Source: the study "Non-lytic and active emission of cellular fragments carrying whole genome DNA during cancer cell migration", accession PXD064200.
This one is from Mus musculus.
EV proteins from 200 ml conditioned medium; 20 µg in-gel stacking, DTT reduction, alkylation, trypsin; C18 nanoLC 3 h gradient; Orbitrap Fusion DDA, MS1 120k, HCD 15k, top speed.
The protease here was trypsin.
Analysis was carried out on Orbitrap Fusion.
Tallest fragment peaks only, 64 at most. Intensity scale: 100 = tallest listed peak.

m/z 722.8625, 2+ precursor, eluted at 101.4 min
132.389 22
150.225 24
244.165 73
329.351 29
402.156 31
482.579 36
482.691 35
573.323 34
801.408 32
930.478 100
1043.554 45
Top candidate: ADNTLEDITDIPK
P(correct): 90%
Modifications: none
Mass error: +0.8 ppm
Intensity explained: 61%
Bond coverage: 4 of 12
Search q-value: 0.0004
Species: Mus musculus
Observed mass: 1443.710 Da
Labelled peaks: y2 +PK = 244.165, y5 +TDI = 573.323, y8 +EDI = 930.478, y9 +L = 1043.554, b4 = 402.156